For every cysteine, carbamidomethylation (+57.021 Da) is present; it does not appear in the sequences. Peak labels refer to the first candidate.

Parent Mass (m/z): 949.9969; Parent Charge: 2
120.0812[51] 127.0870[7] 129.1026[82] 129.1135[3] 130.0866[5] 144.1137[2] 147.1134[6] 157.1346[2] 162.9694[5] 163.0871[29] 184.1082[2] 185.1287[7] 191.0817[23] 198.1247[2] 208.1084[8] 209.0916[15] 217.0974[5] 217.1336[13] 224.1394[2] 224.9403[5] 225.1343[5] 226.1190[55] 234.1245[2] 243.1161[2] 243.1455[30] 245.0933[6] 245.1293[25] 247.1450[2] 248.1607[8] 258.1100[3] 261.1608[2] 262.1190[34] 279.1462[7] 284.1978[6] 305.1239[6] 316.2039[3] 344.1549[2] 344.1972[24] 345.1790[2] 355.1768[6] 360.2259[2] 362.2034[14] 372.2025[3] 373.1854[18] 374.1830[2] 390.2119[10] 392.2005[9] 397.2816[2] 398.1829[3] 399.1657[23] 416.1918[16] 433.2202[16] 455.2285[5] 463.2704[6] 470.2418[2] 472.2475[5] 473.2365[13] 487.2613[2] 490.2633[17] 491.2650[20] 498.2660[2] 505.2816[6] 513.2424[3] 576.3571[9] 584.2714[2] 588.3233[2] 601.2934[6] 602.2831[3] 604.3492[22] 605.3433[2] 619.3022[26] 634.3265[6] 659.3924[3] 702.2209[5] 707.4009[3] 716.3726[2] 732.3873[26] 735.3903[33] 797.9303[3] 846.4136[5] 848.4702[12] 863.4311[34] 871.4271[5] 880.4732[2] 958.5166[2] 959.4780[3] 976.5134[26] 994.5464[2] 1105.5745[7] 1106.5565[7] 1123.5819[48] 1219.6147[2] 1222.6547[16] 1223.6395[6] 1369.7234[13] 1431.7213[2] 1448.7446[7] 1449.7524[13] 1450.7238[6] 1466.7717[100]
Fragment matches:
120.0812: immonium F
129.1026: y1-H2O
130.0866: y1-NH3
147.1134: y1
217.1336: PF-CO internal
234.1245: a2
245.0933: b2-NH3
245.1293: PF internal
247.1450: FV internal
248.1607: y2
258.1100: EQ internal
261.1608: FL internal
262.1190: b2
344.1549: QNT internal
344.1972: y3-H2O
345.1790: y3-NH3
360.2259: VFL internal
362.2034: y3
392.2005: FLM internal
416.1918: b3-NH3
433.2202: b3
472.2475: y4-H2O
473.2365: y4-NH3
487.2613: LMIE internal
490.2633: y4
491.2650: PFVF internal
505.2816: FLMI internal
513.2424: b4-NH3
601.2934: y5-H2O
602.2831: y5-NH3
604.3492: PFVFL internal
619.3022: y5
732.3873: y6
735.3903: PFVFLM internal
863.4311: y7
976.5134: y8
1105.5745: y9-H2O
1106.5565: y9-NH3
1123.5819: y9
1222.6547: y10
1369.7234: y11
1449.7524: y12-NH3
1466.7717: y12
Proposed peptide: FNK(carb)PFVFLMIEQNTK 55% / (carb)-FNKPFVFLMIEQNTK 30%
Same sequence; the site is what is uncertain.
Measured neutral mass: 1897.979 Da

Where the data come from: The sample was sourced from Homo sapiens. Sample conditions: material: serum; clinical group: HLA-conferred type 1 diabetes risk. The peptides come from proteins digested with trypsin. Recorded with HCD fragmentation (instrument: Q Exactive HF).